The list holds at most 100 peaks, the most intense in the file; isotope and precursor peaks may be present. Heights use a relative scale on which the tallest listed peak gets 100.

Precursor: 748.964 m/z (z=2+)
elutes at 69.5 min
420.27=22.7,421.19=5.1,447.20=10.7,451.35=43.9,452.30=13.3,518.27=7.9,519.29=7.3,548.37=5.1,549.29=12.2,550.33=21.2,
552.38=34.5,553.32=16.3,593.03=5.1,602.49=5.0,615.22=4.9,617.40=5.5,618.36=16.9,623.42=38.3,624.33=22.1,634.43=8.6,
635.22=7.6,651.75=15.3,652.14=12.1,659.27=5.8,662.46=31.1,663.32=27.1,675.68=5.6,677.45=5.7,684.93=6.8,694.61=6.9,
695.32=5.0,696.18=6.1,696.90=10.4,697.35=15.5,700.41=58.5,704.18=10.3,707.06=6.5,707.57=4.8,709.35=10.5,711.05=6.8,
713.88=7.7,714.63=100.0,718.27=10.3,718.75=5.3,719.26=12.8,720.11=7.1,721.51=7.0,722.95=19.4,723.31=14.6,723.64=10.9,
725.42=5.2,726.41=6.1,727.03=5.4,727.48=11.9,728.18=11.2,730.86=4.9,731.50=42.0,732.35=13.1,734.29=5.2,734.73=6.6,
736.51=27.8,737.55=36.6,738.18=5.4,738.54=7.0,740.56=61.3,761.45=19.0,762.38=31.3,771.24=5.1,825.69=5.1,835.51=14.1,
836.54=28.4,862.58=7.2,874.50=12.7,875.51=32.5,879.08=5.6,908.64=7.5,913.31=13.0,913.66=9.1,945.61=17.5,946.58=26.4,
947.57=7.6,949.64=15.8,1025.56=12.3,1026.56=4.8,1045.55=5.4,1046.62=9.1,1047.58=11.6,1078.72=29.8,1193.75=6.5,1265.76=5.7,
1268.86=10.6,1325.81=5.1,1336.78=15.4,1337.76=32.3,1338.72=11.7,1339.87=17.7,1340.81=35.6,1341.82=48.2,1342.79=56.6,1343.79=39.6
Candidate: [TMTpro]-DEIVLATK[TMTpro]
Probability: 99%
Elemental formula: C55[13C]14H119N11[15N]4O20
Bond coverage: 7 of 7
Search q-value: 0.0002
Protein: Aldo-keto reductase (KY5_2459c, A0A291Q7M1)
Position in protein: 94-101
Fragment ions: 451.35 is y1, 623.42 is y3, 552.38 is y2, 662.46 is b3, 736.51 is y4, 420.27 is b1, 761.45 is b4, 945.61 is b6, 553.32 is y2 M+1, 835.51 is y5, 452.30 is y1 M+1, 874.50 is b5, 549.29 is b2, 1046.62 is b7, 634.43 is a3, 421.19 is b1 M+1

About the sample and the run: Sample: Streptomyces formicae. Experimental condition: material: whole-cell biomass; medium: SFM agar; time: 5 days growth. Digestion: trypsin. Fragmentation was carried out by CID, with Orbitrap Eclipse as the instrument. Fragment m/z values are accurate only to about 0.5.